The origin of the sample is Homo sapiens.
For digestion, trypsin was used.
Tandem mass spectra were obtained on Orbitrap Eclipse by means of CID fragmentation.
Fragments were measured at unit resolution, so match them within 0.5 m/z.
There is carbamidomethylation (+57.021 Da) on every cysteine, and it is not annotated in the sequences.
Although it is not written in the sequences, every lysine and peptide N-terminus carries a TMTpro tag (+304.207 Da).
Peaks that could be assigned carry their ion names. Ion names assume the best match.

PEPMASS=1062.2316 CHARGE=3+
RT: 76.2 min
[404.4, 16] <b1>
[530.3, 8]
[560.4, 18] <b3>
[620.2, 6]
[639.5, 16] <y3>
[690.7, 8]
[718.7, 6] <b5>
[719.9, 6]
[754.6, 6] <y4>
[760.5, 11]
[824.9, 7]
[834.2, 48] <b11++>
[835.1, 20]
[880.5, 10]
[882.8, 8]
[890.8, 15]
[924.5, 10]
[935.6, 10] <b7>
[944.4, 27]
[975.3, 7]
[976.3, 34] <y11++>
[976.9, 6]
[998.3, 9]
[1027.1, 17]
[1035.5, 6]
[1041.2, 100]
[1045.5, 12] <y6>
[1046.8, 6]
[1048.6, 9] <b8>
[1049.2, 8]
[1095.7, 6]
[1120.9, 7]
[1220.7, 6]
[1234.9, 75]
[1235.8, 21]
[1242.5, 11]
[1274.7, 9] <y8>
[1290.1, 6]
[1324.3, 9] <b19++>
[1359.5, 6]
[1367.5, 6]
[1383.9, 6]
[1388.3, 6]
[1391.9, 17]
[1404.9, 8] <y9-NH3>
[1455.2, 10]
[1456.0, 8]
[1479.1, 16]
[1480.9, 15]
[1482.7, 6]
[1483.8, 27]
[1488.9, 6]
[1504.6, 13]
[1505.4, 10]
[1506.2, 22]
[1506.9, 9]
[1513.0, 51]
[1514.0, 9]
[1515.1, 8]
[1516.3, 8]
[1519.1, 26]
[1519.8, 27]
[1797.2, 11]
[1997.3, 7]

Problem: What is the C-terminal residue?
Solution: K = lysine.

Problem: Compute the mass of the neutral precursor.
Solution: The neutral mass is 3183.673 Da, from (m/z − 1.00728) × 3.

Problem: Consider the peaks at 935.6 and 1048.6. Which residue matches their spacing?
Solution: Spacing 113.0 -> leucine or isoleucine (L/I), residue mass 113.1.

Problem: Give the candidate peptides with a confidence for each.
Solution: VGVGTCGIADKPM(+15.99)TQYQDTSK
Match probability: 99%

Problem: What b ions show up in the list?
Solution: b1, b3, b5, b7, b8, b11 and b19.

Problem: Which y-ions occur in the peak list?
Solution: y3, y4, y6, y8 and y11.

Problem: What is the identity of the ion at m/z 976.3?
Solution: m/z 976.3 corresponds to y11++, i.e. the last 11 residues (KPMTQYQDTSK), charge 2+.

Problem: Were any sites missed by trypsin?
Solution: Zero missed sites.